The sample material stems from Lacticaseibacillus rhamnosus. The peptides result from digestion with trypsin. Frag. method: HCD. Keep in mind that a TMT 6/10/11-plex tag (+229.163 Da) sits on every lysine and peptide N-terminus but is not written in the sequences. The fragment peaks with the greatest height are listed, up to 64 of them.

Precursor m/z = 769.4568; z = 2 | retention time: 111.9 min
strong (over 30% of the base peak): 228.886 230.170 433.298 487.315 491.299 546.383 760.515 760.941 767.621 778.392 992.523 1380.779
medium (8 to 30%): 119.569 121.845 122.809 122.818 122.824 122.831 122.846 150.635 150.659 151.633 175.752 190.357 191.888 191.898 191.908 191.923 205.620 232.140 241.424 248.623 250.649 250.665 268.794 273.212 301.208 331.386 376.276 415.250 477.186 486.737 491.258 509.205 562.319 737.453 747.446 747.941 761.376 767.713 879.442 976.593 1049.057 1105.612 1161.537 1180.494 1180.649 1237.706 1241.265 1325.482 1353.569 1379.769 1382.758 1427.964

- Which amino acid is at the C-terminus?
  Lysine, i.e. K.

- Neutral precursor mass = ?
  1536.899 Da, calculated as (m/z − 1.00728) × 2.

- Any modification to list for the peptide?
  Modifications to report: none.

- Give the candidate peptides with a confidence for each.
  ANFTDTIIGK 0.99

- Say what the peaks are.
  y1 (376.276) | y2 (433.298) | y3 (546.383) | y5 (760.515) | y7 (976.593) | y9 (1237.706) | b1 (301.208) | b2 (415.250) | b3 (562.319) | b5 (778.392) | b6 (879.442) | b7 (992.523) | b8 (1105.612) | a1 (273.212) | precursor-NH3(2+) (760.941) | cleaved tag (230.170)